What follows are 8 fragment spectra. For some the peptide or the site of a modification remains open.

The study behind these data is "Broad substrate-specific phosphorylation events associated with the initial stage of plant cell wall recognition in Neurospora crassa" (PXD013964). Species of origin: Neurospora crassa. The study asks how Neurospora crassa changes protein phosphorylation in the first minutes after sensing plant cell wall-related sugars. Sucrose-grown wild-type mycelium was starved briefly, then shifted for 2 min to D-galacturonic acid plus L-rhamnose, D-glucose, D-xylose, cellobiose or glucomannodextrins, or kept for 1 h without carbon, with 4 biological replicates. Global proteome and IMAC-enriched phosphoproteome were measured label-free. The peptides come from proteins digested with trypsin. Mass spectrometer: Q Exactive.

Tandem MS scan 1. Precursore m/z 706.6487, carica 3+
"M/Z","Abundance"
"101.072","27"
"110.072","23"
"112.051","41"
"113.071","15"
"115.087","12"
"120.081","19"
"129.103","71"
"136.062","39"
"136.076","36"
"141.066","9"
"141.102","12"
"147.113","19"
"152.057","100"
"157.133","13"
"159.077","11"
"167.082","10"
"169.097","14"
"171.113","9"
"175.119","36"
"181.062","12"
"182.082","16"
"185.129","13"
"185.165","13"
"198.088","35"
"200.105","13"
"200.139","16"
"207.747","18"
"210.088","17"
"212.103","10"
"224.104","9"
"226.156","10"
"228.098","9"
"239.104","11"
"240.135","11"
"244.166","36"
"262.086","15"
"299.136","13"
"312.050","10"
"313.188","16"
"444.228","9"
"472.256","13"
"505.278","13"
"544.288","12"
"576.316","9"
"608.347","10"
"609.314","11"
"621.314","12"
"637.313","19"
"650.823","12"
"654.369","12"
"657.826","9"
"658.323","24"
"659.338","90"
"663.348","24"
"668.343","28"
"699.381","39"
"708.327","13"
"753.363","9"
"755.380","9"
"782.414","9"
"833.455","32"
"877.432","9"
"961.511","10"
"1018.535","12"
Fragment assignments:
* 175.119 = y1+
* 699.381 = y6+
* 185.129 = b2+
* 313.188 = b3+
* 444.228 = b4+
* 782.414 = y7-H3PO4+
* 668.343 = b7-NH3+
* 755.380 = b8-NH3+
* 157.133 = a2+
* 101.072 = immonium Q
Putative peptide: IAQMVAASST[Phospho]PTT[Phospho]PNALER
Reliability: low
Could also be: IAQMVAASS[Phospho]TPTT[Phospho]PNALER [very low]
The site of the modification is ambiguous.

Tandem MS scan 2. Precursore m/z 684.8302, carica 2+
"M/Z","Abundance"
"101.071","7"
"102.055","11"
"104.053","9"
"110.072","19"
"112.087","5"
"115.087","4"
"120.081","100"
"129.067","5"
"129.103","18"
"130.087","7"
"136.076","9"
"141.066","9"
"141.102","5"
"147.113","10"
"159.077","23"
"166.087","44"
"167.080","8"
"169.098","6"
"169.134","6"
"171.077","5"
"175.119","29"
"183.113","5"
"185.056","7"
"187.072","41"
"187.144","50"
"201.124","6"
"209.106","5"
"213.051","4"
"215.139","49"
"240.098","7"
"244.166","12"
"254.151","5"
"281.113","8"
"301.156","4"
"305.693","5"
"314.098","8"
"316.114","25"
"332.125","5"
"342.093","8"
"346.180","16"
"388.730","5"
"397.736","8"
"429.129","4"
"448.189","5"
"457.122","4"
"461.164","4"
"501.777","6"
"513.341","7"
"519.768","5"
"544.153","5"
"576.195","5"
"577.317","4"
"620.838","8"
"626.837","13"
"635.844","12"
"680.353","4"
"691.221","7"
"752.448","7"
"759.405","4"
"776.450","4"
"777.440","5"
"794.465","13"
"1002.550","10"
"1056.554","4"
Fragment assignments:
* 175.119 = y1+
* 215.139 = b2+
* 346.180 = b3+
* 305.693 = y5-H3PO4++
* 794.465 = y7-H3PO4+
* 397.736 = y7-H3PO4++
* 1056.554 = y9-H3PO4+
* 187.144 = a2+
* 635.844 = precursor-H3PO4++
* 104.053 = immonium M
* 112.087 = immonium R-NH3
Putative peptide: TIMMPSS[Phospho]PIRR
Reliability: moderate
Could also be: TIMMPS[Phospho]SPIRR [very low]
The site of the modification is ambiguous.

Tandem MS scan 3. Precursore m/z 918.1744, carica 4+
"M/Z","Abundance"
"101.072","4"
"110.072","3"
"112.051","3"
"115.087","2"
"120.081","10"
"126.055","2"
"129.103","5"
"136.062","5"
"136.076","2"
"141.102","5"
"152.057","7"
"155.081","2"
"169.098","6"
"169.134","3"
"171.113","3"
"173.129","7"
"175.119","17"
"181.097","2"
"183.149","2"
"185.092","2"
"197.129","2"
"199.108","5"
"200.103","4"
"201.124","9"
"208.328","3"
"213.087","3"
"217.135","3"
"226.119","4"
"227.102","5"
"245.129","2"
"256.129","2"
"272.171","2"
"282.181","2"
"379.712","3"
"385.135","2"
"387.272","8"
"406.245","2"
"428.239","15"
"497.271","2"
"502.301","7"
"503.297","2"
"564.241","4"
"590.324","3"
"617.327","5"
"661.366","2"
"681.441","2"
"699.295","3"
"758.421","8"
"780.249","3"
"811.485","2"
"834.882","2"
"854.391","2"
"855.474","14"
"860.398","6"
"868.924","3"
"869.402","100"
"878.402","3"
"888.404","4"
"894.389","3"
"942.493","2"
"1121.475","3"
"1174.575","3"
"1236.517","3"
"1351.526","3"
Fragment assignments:
* 888.404 = y7+
* 564.241 = y15+++
* 894.389 = y16++
* 201.124 = b2+
* 129.103 = y1-H2O+
* 173.129 = a2+
* 101.072 = immonium Q
Putative peptide: SLLPALSQPVAATT[Phospho]PEPEPASTDSPDEPEEDDRK
Reliability: very low
Could also be: SLLPALS[Phospho]QPVAATTPEPEPASTDSPDEPEEDDRK [very low]; SLLPALSQPVAAT[Phospho]TPEPEPASTDSPDEPEEDDRK [very low]; SLLPALSQPVAATTPEPEPASTDS[Phospho]PDEPEEDDRK [very low]
The site of the modification is ambiguous.

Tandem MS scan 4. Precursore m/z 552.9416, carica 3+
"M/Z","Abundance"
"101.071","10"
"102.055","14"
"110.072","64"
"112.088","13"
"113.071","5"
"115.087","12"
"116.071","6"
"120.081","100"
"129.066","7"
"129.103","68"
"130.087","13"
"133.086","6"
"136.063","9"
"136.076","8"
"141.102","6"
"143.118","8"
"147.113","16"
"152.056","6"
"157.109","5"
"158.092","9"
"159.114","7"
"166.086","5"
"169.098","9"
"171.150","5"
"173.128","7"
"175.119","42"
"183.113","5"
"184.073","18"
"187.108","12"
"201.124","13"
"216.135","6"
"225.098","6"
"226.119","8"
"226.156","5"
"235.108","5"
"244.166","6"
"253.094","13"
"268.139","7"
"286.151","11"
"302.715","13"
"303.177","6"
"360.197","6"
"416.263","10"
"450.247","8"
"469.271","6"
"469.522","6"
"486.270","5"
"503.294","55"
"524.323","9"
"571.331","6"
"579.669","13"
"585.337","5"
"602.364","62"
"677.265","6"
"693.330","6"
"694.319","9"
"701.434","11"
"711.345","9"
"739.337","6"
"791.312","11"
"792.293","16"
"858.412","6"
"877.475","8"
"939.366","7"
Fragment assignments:
* 175.119 = y1+
* 303.177 = y2+
* 416.263 = y3+
* 503.294 = y4+
* 602.364 = y5+
* 701.434 = y6+
* 157.109 = y1-H2O+
* 158.092 = y1-NH3+
* 286.151 = y2-NH3+
* 486.270 = y4-NH3+
* 585.337 = y5-NH3+
* 268.139 = b2-NH3+
* 677.265 = b5-NH3+
* 711.345 = b6-H3PO4+
* 791.312 = b6-H2O+
* 792.293 = b6-NH3+
* 858.412 = b7-H3PO4+
* 939.366 = b7-NH3+
* 101.071 = a1+
* 159.114 = internal VS-CO
* 169.098 = internal VS-H2O
* 173.128 = internal SL-CO
* 183.113 = internal SL-H2O
* 187.108 = internal VS
* 201.124 = internal SL
* 102.055 = immonium E
* 112.088 = immonium R-NH3
* 120.081 = immonium F
Putative peptide: QRS[Phospho]LEDFVVSLQR
Reliability: very high

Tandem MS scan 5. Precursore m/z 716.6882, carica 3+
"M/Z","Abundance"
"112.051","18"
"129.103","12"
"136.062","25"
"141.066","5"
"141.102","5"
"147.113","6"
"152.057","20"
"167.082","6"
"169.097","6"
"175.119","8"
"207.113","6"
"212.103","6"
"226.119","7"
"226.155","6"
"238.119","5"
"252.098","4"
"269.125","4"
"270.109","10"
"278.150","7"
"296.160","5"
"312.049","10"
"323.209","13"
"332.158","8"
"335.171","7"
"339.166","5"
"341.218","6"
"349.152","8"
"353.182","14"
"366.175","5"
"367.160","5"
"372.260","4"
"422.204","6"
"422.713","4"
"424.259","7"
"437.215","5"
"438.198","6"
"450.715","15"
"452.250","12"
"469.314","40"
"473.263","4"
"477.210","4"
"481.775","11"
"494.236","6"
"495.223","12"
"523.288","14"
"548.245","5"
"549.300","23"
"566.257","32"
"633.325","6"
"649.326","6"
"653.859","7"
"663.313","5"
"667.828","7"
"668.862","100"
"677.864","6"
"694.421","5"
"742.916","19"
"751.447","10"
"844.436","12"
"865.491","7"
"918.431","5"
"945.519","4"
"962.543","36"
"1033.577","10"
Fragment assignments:
* 147.113 = y1+
* 372.260 = y3+
* 469.314 = y4+
* 694.421 = y6+
* 751.447 = y7+
* 865.491 = y8+
* 962.543 = y9+
* 481.775 = y9++
* 1033.577 = y10+
* 742.916 = y15++
* 129.103 = y1-H2O+
* 945.519 = y9-NH3+
* 473.263 = y9-NH3++
* 270.109 = b3-H3PO4+
* 367.160 = b4-H3PO4+
* 438.198 = b5-H3PO4+
* 495.223 = b6-H3PO4+
* 566.257 = b7-H3PO4+
* 663.313 = b8-H3PO4+
* 918.431 = b11-H3PO4+
* 226.119 = internal PAG
* 269.125 = internal PNG
* 278.150 = internal PPT-H2O
* 296.160 = internal PPT
* 323.209 = internal PPK
* 353.182 = internal PPTG
* 366.175 = internal PNGP
* 452.250 = internal PPTGV
* 494.236 = internal PNGPQ
* 523.288 = internal PPTGVA
Putative peptide: [Acetyl]-SAS[Phospho]PAGAPPTGVAPNGPQPPKK
Reliability: moderate
Could also be: [Acetyl]-S[Phospho]ASPAGAPPTGVAPNGPQPPKK [very low]
The site of the modification is ambiguous.

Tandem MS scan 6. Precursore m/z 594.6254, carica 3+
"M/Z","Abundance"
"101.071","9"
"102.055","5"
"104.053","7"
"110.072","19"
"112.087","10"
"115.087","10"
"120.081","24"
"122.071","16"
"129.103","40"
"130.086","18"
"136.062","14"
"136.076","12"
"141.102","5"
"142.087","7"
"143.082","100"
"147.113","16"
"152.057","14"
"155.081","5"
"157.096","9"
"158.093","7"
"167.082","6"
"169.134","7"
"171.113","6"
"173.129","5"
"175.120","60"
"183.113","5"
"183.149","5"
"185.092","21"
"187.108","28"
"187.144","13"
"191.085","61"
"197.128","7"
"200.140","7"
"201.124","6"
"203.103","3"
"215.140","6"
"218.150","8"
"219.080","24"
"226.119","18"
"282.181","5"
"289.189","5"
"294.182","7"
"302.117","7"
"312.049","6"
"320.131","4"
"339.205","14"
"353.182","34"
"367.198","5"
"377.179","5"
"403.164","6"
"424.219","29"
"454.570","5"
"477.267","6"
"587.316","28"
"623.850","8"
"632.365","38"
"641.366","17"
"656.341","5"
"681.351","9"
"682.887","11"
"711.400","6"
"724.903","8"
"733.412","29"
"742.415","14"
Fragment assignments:
* 175.120 = y1+
* 377.179 = y3+
* 587.316 = y5+
* 681.351 = y11++
* 219.080 = b2+
* 320.131 = b3+
* 158.093 = y1-NH3+
* 656.341 = y6-H3PO4+
* 632.365 = y11-H3PO4++
* 682.887 = y12-H3PO4++
* 733.412 = y13-H3PO4++
* 302.117 = b3-H2O+
* 403.164 = b4-H2O+
* 191.085 = a2+
* 339.205 = internal PQI
* 101.071 = immonium Q
* 104.053 = immonium M
* 112.087 = immonium R-NH3
Putative peptide: SMTTPQILRS[Phospho]PLSDR
Reliability: very high

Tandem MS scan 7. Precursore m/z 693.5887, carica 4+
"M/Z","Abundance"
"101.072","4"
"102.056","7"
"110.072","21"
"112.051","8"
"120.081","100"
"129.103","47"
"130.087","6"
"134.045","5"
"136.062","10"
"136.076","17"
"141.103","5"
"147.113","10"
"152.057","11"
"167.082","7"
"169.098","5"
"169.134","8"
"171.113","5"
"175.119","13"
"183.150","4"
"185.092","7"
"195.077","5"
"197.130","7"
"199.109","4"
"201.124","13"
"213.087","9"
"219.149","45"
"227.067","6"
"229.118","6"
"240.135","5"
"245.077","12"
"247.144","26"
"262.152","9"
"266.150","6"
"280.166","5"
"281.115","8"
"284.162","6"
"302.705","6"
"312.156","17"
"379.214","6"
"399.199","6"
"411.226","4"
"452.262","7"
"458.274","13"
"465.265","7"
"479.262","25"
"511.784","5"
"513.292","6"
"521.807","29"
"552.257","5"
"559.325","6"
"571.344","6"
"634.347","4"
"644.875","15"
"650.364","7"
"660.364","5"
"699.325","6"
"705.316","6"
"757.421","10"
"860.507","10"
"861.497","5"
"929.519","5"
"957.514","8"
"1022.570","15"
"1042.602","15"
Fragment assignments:
* 175.119 = y1+
* 262.152 = y2+
* 458.274 = y4+
* 559.325 = y5+
* 280.166 = y5++
* 660.364 = y6+
* 757.421 = y7+
* 379.214 = y7++
* 1022.570 = y10+
* 511.784 = y10++
* 399.199 = b5-H3PO4+
* 266.150 = internal PPA
* 284.162 = internal VSP
* 552.257 = internal PVSMH
* 699.325 = internal PVSMHF
* 110.072 = immonium H
* 120.081 = immonium F
Putative peptide: SGKGS[Phospho]PPSSVSPVSMHFPPAPTTPVSR
Reliability: low
Could also be: SGKGSPPSSVS[Phospho]PVSMHFPPAPTTPVSR [very low]; S[Phospho]GKGSPPSSVSPVSMHFPPAPTTPVSR [very low]; SGKGSPPSS[Phospho]VSPVSMHFPPAPTTPVSR [very low]
The site of the modification is ambiguous.

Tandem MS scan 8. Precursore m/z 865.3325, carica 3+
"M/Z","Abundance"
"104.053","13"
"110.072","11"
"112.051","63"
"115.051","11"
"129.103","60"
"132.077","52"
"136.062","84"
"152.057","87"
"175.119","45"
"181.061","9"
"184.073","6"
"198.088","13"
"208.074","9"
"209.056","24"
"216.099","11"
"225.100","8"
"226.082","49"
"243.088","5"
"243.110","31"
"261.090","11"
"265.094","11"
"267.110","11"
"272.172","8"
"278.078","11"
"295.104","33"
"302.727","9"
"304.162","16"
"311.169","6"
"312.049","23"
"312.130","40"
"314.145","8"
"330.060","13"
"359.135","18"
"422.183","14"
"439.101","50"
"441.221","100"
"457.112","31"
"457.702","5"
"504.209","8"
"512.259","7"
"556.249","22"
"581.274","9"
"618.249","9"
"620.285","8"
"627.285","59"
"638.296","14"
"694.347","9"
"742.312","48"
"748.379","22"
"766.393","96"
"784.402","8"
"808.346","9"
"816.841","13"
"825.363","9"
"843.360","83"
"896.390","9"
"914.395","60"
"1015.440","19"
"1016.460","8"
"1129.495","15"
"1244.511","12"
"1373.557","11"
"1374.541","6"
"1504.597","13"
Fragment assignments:
* 175.119 = y1+
* 304.162 = y2+
* 441.221 = y3+
* 556.249 = y4+
* 627.285 = y5+
* 314.145 = y5++
* 742.312 = y6+
* 843.360 = y7+
* 422.183 = y7++
* 914.395 = y8+
* 457.702 = y8++
* 1015.440 = y9+
* 1129.495 = y10+
* 1244.511 = y11+
* 1373.557 = y12+
* 1504.597 = y13+
* 243.110 = b2+
* 896.390 = y8-H2O+
* 225.100 = b2-H2O+
* 226.082 = b2-NH3+
* 312.130 = b3-H3PO4+
* 198.088 = internal NT-H2O
* 216.099 = internal NT
* 261.090 = internal ME
* 267.110 = internal HE
* 504.209 = internal KMED
* 104.053 = immonium M
* 110.072 = immonium H
Putative peptide: NQS[Phospho]GSS[Phospho]QIKMEDNTATDADHER
Reliability: low
Could also be: NQS[Phospho]GS[Phospho]SQIKMEDNTATDADHER [low]; NQSGS[Phospho]S[Phospho]QIKMEDNTATDADHER [very low]
The site of the modification is ambiguous.